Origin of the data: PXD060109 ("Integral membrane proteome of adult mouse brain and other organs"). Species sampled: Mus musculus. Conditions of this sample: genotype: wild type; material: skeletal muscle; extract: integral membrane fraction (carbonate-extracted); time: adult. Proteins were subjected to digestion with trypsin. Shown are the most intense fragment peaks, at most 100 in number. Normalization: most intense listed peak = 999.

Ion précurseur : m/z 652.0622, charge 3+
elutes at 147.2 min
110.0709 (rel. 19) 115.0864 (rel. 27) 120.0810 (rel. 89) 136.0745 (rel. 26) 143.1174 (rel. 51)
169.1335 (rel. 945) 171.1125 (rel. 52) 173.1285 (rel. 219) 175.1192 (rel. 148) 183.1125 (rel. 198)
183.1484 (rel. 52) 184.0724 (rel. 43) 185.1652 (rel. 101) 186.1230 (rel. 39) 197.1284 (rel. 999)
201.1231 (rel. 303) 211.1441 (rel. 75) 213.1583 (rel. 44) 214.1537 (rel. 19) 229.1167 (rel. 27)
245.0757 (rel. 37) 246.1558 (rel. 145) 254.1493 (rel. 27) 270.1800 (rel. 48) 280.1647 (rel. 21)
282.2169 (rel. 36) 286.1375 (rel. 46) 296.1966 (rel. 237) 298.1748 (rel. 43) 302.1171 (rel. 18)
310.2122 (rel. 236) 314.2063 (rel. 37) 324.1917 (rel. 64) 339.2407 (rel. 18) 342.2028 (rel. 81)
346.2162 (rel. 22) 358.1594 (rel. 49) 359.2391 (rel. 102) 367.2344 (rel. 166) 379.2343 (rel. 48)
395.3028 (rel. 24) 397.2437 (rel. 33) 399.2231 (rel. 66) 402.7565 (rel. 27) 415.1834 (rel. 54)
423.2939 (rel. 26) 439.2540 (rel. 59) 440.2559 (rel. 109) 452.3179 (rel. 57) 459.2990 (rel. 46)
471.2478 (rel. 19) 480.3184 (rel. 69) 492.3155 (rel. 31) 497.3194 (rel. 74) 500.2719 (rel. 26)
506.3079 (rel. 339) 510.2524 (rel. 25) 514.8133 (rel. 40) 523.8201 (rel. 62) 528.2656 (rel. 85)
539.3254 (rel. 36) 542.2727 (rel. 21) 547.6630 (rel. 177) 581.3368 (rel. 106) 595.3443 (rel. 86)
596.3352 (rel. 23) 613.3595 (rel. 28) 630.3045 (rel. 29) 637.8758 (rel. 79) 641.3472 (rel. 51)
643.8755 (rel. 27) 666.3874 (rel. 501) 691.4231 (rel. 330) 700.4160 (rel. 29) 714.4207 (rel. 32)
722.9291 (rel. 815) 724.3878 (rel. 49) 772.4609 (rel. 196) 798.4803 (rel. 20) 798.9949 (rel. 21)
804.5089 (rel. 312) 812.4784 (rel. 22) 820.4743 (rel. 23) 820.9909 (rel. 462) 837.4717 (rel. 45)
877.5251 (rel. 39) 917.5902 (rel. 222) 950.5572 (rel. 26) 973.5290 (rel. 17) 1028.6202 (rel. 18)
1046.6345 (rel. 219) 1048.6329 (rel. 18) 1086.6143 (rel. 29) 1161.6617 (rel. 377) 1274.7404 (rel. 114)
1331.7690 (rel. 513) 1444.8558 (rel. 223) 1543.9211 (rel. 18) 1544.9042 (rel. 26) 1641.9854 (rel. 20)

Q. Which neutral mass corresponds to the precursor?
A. First m/z − 1.00728, then × 3: 1953.165 Da.

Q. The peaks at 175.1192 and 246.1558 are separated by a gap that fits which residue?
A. That is a gap of 71.0366, so it matches alanine (A) (residue mass 71.0371).

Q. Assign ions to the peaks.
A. y1 +R (175.1192), y2 +A (246.1558), y3 +I (359.2391), y4 +F (506.3079), y5 +K[+57.0215] (691.4231), y5++ (346.2162), y6 +L (804.5089), y6++ (402.7565), y7 +L (917.5902), y7++ (459.2990), y8 +E (1046.6345), y8++ (523.8201), y9 +D (1161.6617), y9++ (581.3368), y10 +L (1274.7404), y10++ (637.8758), y11 +G (1331.7690), y11++ (666.3874), y12 +I (1444.8558), y12++ (722.9291), y13 +V (1543.9211), y13++ (772.4609), y14++ +P (820.9909), y14+++ (547.6630), y15++ +L (877.5251), b2 +IS (201.1231), b3 +L (314.2063), b14++ (798.4803), y8-H2O (1028.6202), y8-H2O++ (514.8133), y12-NH3++ (714.4207), y14-NH3++ (812.4784), b2-H2O (183.1125), b3-H2O (296.1966), b5-H2O (492.3155), a2 (173.1285), int(IG-CO) (143.1174), int(PV-CO) (169.1335), int(IG) (171.1125), int(LP-CO) (183.1484), int(VI-CO) (185.1652), int(PV) (197.1284), int(LP) (211.1441), int(VI) (213.1583), int(LD) (229.1167), int(DE) (245.0757), int(VIG) (270.1800), int(SLP-H2O) (280.1647), int(GLD) (286.1375), int(SLP) (298.1748), int(LPV) (310.2122), int(LDE) (358.1594), int(PVIG) (367.2344), int(SLPV) (397.2437), int(IGLD) (399.2231), int(GLDE) (415.1834), int(LPVI) (423.2939), int(LDEL) (471.2478), int(PVIGL) (480.3184), int(PVIGLD) (595.3443), imm(F) (120.0810)

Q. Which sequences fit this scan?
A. ISLPVIGLDELLK[+57.0215]FIAR (0.90)